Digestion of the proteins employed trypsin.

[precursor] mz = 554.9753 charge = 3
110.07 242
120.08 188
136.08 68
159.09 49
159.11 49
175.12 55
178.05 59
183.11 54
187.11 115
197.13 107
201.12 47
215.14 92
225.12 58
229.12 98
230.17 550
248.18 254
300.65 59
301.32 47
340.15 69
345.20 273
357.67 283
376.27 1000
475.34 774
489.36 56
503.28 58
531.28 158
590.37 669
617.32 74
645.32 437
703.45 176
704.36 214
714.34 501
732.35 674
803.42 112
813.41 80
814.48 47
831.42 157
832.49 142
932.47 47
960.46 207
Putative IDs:
* [+229.1629]-DWNSVEIDVK[+229.1629] - secure, 99%
PTMs: a TMT 6/10/11-plex tag on the N-terminus and a TMT 6/10/11-plex tag on K10
Calculated monoisotopic mass: 1661.9030 Da
Precursor mass error: +0.6 ppm
Share of listed intensity explained: 80%
Bonds covered: 9 of 9
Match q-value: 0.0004
Neutral mass: 1661.904 Da
Residues whose order the peaks leave open: none
Annotation: 376.27 y1, 475.34 y2, 732.35 b4, 590.37 y3, 230.17 intact tag, 714.34 b4-18, 645.32 b3, 345.20 b1, 704.36 a4, 960.46 b6, 703.45 y4, 531.28 b2, 831.42 b5, 832.49 y5, 187.11 int SV, 803.42 a5, 229.12 int VE, 813.41 b5-18, 617.32 a3, 503.28 a2, 159.09 Imm-W, 159.11 int SV-28, 932.47 a6, 201.12 int VE-28, 814.48 y5-18